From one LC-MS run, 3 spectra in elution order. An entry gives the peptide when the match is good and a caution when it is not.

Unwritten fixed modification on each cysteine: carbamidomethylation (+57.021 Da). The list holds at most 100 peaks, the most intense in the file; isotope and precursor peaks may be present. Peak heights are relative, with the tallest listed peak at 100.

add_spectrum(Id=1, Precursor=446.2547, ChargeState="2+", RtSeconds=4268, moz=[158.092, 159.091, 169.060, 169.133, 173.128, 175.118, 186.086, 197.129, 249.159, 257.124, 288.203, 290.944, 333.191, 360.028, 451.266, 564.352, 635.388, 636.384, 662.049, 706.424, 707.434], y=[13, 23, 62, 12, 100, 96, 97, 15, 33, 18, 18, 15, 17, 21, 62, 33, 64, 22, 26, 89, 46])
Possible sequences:
- GQAALYLR, 99%
Mods: none | Elemental formula: C40H66N12O11 | Calculated monoisotopic mass: 890.4974 Da | Matched intensity: 68% | Bonds covered: 6 of 7 | Specificity: one end was not made by the enzyme
Assignments: b2 186.086; y1 175.118; y6 706.424; y5 635.388; b2-NH3 169.060; y3 451.266; y6 13C 707.434; y4 564.352; y2 288.203; b3 257.124; a2 158.092

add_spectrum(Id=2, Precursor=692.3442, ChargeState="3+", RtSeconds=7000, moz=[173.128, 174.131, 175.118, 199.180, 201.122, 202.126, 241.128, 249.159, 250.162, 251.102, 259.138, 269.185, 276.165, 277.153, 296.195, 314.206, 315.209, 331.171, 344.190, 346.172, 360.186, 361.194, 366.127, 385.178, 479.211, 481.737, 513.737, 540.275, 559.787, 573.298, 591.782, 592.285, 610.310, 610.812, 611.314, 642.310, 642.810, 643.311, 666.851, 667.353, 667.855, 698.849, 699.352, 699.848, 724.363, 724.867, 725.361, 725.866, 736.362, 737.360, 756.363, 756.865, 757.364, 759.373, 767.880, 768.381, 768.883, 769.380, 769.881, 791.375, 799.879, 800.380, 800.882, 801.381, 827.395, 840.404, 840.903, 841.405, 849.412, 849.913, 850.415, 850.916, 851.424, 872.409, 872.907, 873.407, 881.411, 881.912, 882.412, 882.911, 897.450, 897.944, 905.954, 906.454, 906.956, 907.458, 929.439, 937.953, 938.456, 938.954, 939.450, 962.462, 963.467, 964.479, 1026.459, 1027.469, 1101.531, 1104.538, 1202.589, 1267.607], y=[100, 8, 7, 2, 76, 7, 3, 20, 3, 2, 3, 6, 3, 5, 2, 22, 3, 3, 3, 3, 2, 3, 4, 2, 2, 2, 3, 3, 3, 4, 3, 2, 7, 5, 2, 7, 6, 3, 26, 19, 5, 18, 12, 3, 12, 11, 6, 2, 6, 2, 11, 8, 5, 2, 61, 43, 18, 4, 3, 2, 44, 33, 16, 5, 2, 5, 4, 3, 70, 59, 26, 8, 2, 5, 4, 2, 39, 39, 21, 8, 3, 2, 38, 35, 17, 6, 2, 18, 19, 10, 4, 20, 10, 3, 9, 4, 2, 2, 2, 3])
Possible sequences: not identified

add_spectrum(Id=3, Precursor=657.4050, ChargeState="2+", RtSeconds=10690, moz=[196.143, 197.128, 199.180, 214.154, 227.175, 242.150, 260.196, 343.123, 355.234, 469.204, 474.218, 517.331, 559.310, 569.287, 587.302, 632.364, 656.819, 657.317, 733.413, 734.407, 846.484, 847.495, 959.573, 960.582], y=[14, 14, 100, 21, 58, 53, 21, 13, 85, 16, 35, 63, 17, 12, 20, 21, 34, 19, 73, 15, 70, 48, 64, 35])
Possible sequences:
- LAGLIGNR[Methyl]TSK[Methyl]R, 25%
- LAGLIGNR[Methyl]TSKR[Methyl], 5%
- something else, 70%
The site of the modification is ambiguous.
Assignments (first sequence): b4 355.234; y7 846.484; y8 959.573; b3 242.150; y7 13C 847.495; y8 13C 960.582; a3 214.154

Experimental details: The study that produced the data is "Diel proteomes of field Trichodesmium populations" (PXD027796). Experimental condition: organism: Trichodesmium; material: colonies of mixed morphology; setting: open ocean surface, subtropical Atlantic; extract: SDS protein extract, tryptic digest. Protease for the digest: trypsin. These spectra were measured on Q Exactive HF.